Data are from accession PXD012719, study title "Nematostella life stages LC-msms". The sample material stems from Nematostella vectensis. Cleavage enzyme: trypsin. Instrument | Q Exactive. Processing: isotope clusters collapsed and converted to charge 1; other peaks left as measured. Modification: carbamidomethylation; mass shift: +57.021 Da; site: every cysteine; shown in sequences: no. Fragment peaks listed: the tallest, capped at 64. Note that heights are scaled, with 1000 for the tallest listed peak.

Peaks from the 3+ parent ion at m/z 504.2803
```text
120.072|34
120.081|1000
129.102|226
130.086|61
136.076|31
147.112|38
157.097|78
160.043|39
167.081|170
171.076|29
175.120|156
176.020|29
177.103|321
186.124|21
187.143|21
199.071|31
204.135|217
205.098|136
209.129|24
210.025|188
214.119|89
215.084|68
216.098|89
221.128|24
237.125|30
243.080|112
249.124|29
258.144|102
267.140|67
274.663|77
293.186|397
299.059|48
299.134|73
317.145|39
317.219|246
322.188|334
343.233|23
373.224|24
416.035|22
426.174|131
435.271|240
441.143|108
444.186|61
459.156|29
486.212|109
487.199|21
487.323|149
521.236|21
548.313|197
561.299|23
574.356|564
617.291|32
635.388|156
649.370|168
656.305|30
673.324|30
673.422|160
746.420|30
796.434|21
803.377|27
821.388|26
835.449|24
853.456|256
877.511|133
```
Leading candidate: GFTNTLGFVSGIIGK
ID confidence: confident, 99%
Lower-ranked matches: n/a
Elemental formula: C70H111N17O20
Error: -0.0 ppm
Intensity explained: 50%
Bonds covered: 9 of 14
Assigned peaks: Imm-F (120.08); y1-H2O (129.10); y1-NH3 (130.09); y1 (147.11); a2 (177.10); y2-H2O (186.12); y2 (204.14); b2 (205.10); internal TN (216.10); internal FT-CO (221.13); internal FT (249.12); internal SGI (258.14); internal TNT-H2O (299.13); internal TNT (317.15); y3 (317.22); y5 (487.32); b5 (521.24); y6 (574.36); b6-NH3 (617.29); b7-H2O (673.32); y7 (673.42); b8-NH3 (821.39); y9 (877.51)